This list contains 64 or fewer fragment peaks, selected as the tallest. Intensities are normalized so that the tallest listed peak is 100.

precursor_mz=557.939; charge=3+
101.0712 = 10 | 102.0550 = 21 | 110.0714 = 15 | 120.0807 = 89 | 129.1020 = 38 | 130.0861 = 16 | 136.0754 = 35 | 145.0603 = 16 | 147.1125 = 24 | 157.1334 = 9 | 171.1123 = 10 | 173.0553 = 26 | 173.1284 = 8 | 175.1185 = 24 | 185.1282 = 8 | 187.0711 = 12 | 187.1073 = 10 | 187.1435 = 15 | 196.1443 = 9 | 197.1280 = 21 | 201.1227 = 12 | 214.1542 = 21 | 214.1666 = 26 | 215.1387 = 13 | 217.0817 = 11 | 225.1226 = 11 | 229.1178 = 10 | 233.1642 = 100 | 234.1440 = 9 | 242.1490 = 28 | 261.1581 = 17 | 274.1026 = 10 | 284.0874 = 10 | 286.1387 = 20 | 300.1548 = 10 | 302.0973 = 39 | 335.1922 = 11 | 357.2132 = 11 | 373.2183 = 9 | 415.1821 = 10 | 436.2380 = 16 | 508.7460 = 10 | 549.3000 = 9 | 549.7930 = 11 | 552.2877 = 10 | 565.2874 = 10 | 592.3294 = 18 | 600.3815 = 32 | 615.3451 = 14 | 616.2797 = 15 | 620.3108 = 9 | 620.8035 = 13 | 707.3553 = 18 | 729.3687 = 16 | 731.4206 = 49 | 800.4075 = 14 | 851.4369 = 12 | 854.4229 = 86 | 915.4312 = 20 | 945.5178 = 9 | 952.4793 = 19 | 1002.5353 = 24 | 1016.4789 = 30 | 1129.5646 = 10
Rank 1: N[+0.9840]GELQITDALM[+15.9949]NHAK
How sure: 95%
Monoisotopic mass: 1670.7934 Da
Matched intensity: 35%
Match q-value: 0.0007
Marked peaks: b3 (302.0973), y1-H2O (129.1020), y9 (1016.4789), b2 (173.0553), y1 (147.1125), immonium E (102.0550), y8 (915.4312), y9-CH4SO (952.4793), y6 (729.3687), a2 (145.0603), y1-NH3 (130.0861), immonium H (110.0714), y5 (616.2797), y7 (800.4075), y11-NH3(2+) (620.8035), y2-NH3 (201.1227), y8-CH4SO (851.4369), internal GEL (300.1548), immonium Q (101.0712), b4 (415.1821), y10(2+) (565.2874), y5-CH4SO (552.2877), b3-H2O (284.0874), y9(2+) (508.7460), a3 (274.1026), y10 (1129.5646), y11-H2O(2+) (620.3108)

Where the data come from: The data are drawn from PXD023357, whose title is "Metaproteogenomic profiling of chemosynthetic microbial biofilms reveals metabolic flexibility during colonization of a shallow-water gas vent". Sample details: organism: microbial mat metagenome (Epsilon- and Gammaproteobacteria); material: filamentous microbial biofilm; setting: shallow-water marine gas vent, about 3 m depth; extract: total protein, Laemmli buffer and urea, in-gel trypsin digest; method: label-free nanoLC-MS/MS, C18, Q Exactive HF, data-dependent acquisition. Digestion: trypsin.